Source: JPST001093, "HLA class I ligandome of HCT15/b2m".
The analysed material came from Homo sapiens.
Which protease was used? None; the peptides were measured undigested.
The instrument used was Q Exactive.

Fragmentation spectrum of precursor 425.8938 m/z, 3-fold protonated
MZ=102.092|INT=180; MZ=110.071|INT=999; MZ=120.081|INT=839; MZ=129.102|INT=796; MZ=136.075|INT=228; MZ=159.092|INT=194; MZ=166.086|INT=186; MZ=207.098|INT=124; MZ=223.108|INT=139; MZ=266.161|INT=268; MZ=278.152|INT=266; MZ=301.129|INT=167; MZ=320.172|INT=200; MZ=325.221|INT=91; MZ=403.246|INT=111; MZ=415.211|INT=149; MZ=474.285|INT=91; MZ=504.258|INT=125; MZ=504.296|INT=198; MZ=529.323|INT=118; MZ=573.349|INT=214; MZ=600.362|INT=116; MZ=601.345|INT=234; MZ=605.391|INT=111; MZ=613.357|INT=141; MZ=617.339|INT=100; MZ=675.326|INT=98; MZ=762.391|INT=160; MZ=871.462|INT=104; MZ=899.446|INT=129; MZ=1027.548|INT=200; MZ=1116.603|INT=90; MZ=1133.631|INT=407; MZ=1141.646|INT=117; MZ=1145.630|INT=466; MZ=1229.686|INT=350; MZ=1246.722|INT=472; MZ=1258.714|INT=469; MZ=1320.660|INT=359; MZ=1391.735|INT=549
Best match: VFRTPPYHKM (confidence 99%)
Elemental formula: C60H90N16O13S | Calculated monoisotopic mass: 1274.6594 Da | Share of listed intensity explained: 32% | Bonds covered: 5 of 9 | From protein: Nuclear factor NF-kappa-B p100 subunit (NFKB2, Q00653) | Residues: 288-297
Explained peaks:
mz,ion
110.071,imm H
120.081,imm F
136.075,imm Y
278.152,y2
403.246,b3
415.211,y3
504.296,b4
573.349,a5
601.345,b5
675.326,y5